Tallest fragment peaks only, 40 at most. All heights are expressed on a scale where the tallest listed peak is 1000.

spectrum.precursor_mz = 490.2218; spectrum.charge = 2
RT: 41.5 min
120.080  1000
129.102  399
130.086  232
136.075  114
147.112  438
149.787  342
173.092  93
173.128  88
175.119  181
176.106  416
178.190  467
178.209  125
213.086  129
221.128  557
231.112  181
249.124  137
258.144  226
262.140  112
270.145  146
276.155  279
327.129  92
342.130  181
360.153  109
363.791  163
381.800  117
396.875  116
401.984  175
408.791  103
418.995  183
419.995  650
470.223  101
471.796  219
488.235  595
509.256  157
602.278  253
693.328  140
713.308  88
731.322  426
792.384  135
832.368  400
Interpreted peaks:
m/z 147.112: y1
m/z 276.155: y2
m/z 488.235: y4
m/z 602.278: y5
m/z 731.322: y6
m/z 832.368: y7
m/z 249.124: b2
m/z 129.102: y1-H2O
m/z 130.086: y1-NH3
m/z 258.144: y2-H2O
m/z 470.223: y4-H2O
m/z 713.308: y6-H2O
m/z 231.112: b2-H2O
m/z 360.153: b3-H2O
m/z 221.128: a2
m/z 213.086: internal-PD
m/z 327.129: internal-NPD
m/z 342.130: internal-PDE
m/z 120.080: imm(F)
Peptide: FTENPDEK
Estimated confidence: 99%
Molecular formula: C42H62N10O17
Precursor error: -0.4 ppm
Share of listed intensity explained: 58%
Backbone bonds with an ion: 6 of 7
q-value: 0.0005
From protein: Spectrin beta chain, erythrocytic (SPTB, P11277)
Position in protein: 257-264
Taxon: Homo sapiens
Termini: one end was not made by the enzyme
Order not shown by the fragments: P5-D6

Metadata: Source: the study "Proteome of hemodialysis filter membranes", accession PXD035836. The sample was prepared from Homo sapiens. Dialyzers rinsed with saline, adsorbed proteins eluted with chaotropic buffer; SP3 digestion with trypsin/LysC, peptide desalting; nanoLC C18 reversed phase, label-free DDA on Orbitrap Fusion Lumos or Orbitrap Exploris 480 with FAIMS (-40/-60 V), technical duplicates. The sample: material: hemodialysis membrane eluate; clinical group: end stage renal disease; treatment: hemodialysis; extract: chaotropic buffer elution; method: Orbitrap Fusion Lumos. Proteins were subjected to digestion with trypsin. Fragmentation used: HCD.